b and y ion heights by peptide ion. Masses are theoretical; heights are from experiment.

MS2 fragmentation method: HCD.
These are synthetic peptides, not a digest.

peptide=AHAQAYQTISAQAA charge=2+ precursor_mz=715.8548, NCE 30
161.0921=0.12 y2
209.1033=0.53 b2
280.1404=0.26 b3
289.1506=0.05 y3
385.6826=0.37 b7^2+
408.1990=0.27 b4
436.2065=0.15 b8^2+
447.2198=0.08 y5
479.2361=0.51 b5
536.2645=0.17 b10^2+
642.2994=0.55 b6
671.3309=0.16 b13^2+
770.3580=1.00 b7
871.4057=0.29 b8
984.4897=0.25 b9
1023.5106=0.22 y10
1071.5217=0.15 b10
1142.5588=0.06 b11

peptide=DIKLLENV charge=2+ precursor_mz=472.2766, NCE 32
118.0863=0.72 y1
229.1183=0.35 b2
232.1292=0.45 y2
356.7156=0.03 b6^2+
357.2133=0.30 b3
358.2211=0.03 y6^2+
361.1718=0.05 y3
470.2973=1.00 b4
474.2558=0.05 y4
583.3813=0.60 b5
712.4240=0.43 b6
715.4349=0.63 y6
826.4669=0.16 b7

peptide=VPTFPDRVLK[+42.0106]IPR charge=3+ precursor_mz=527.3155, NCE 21
197.1284=0.11 b2
298.1761=0.03 b3
445.2445=0.06 b4
568.3510=0.66 y9^2+
641.8851=0.29 y10^2+
692.4090=1.00 y11^2+
740.9354=0.46 y12^2+

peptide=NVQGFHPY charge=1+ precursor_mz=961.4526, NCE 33
214.1186=0.06 b2
279.1339=0.19 y2
399.1987=0.34 b4
416.1928=0.31 y3
546.2671=0.28 b5
620.2827=0.07 y5
683.3260=1.00 b6
748.3413=0.08 y6

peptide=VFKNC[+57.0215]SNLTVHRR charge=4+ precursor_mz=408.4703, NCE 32
175.1190=0.24 y1
234.6431=0.03 y3^2+
247.1441=0.05 b2
284.1773=0.05 y4^2+
334.7012=0.24 y5^2+
391.2432=0.26 y6^2+
448.2647=0.15 y7^2+
462.2457=0.04 y11^3+
468.2790=0.04 y3
489.2820=0.02 b4
491.7807=0.44 y8^2+
511.2685=0.05 y12^3+
567.3474=0.02 y4
571.7960=1.00 y9^2+
668.3951=0.02 y5
692.8649=0.12 y11^2+

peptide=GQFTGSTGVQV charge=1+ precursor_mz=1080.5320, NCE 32
186.0873=1.00 b2
246.1448=0.87 y2
333.1557=0.45 b3
434.2034=0.24 b4
491.2249=0.30 b5
578.2569=0.18 b6
736.3260=0.21 b8
835.3945=0.23 b9

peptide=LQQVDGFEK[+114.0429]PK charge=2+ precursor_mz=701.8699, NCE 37
147.1128=0.24 y1
242.1499=1.00 b2
244.1656=0.69 y2
370.2085=0.40 b3
486.3035=0.59 y3
580.2908=0.07 b9^2+
615.3461=0.25 y4
762.4145=0.17 y5
819.4359=0.53 y6
934.4629=0.72 y7
1033.5312=0.32 y8
1159.5742=0.07 b9
1161.5898=0.21 y9

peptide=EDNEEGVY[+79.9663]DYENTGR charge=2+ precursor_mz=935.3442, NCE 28
175.1190=0.03 y1
232.1404=0.13 y2
245.0768=0.04 b2
333.1881=0.12 y3
359.1198=0.15 b3
447.2310=0.24 y4
488.1623=0.12 b4
576.2736=0.22 y5
598.7346=0.03 y9^2+
617.2050=0.10 b5
627.2454=0.02 y10^2+
674.2264=0.02 b6
739.3369=0.26 y6
756.2880=0.03 y12^2+
854.3639=0.28 y7
1097.3936=0.82 y8
1196.4619=0.22 y9
1253.4834=1.00 y10
1382.5260=0.12 y11

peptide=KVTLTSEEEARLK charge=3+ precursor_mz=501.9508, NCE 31
147.1128=0.23 y1
228.1707=0.08 b2
244.1712=0.07 y4^2+
260.1969=0.03 y2
308.6925=0.06 y5^2+
329.2183=0.05 b3
373.2138=0.13 y6^2+
416.2980=0.08 y3
437.7351=0.06 y7^2+
442.3024=0.10 b4
481.2511=0.15 y8^2+
487.3351=0.31 y4
531.7749=0.26 y9^2+
543.3501=0.08 b5
588.3170=0.17 y10^2+
616.3777=0.38 y5
622.8277=0.07 b11^2+
630.3821=0.24 b6
638.8408=1.00 y11^2+
679.3698=0.14 b12^2+
688.3750=0.60 y12^2+
745.4203=0.36 y6
759.4247=0.10 b7
874.4629=0.10 y7
888.4673=0.05 b8
961.4949=0.15 y8
1017.5099=0.01 b9
1062.5426=0.16 y9
1175.6266=0.02 y10

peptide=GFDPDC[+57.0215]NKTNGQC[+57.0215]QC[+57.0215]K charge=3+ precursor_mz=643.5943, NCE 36
147.1128=0.57 y1
205.0972=1.00 b2
307.1435=0.67 y2
320.1241=0.31 b3
435.2020=0.11 y3
595.2327=0.59 y4
619.2742=0.12 y10^2+
699.2896=0.44 y11^2+
756.8030=0.58 y12^2+
780.3127=0.60 y6
805.3294=0.94 y13^2+
894.3557=0.70 y7
995.4033=0.76 y8
1123.4983=0.12 y9

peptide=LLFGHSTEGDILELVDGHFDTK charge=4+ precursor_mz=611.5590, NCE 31
147.1128=0.15 y1
227.1754=0.60 b2
248.1605=1.00 y2
328.1818=0.02 b6^2+
352.6718=0.08 y6^2+
363.1874=0.12 y3
374.2438=0.02 b3
410.1852=0.08 y7^2+
425.2190=0.01 y11^3+
459.7194=0.18 y8^2+
510.2558=0.19 y4
516.2615=0.31 y9^2+
529.2511=0.26 b10^2+
563.2773=0.02 y15^3+
568.3242=0.05 b5
580.7828=0.17 y10^2+
585.7931=0.09 b11^2+
637.3248=0.23 y11^2+
647.3148=0.09 y5
671.6569=0.11 y18^3+
690.6640=0.06 y19^3+
693.8668=0.03 y12^2+
704.3362=0.41 y6
706.8564=0.04 b13^2+
739.6868=0.32 y20^3+
751.3803=0.02 y13^2+
756.4039=0.02 b7
777.3815=0.10 y21^3+
779.8910=0.06 y14^2+
819.3632=0.83 y7
844.4123=0.03 y15^2+
885.4465=0.06 b8
894.9362=0.04 y16^2+
918.4316=0.68 y8
938.4521=0.10 y17^2+
942.4680=0.02 b9
1031.5156=0.34 y9
1057.4949=0.67 b10
1160.5582=0.32 y10
1170.5790=0.20 b11
1273.6423=0.08 y11
1283.6631=0.02 b12
1412.7056=0.02 b13

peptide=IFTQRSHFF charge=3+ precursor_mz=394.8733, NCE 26
166.0863=0.08 y1
261.1598=0.03 b2
313.1547=0.17 y2
411.2063=0.02 y6^2+
435.7327=0.02 b7^2+
461.7301=0.60 y7^2+
509.2669=0.03 b8^2+
535.2643=1.00 y8^2+
693.3467=0.02 y5
821.4053=0.05 y6
922.4530=0.03 y7

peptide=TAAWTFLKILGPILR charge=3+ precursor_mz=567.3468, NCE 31
173.0921=0.71 b2
175.1190=0.23 y1
244.1292=0.17 b3
249.6736=0.07 y4^2+
278.1843=0.03 y5^2+
288.2030=0.04 y2
430.2085=0.07 b4
455.3158=0.08 y8^2+
498.3398=0.21 y4
511.8579=0.05 y9^2+
531.2562=0.03 b5
555.3613=0.70 y5
585.3921=0.15 y10^2+
635.9159=0.47 y11^2+
668.4454=0.50 y6
728.9556=0.35 y12^2+
764.4741=1.00 y13^2+
781.5294=0.39 y7
799.9927=0.25 y14^2+
909.6244=0.22 y8
919.5036=0.03 b8
1022.7084=0.07 y9
1032.5876=0.06 b9
1169.7769=0.04 y10

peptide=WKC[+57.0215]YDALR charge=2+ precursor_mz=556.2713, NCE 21
175.1190=0.03 y1
315.1815=0.26 b2
359.2401=0.13 y3
463.2317=0.20 y7^2+
474.2671=0.04 y4
475.2122=0.09 b3
637.3304=0.16 y5
753.3025=0.08 b5
797.3610=1.00 y6
925.4560=0.05 y7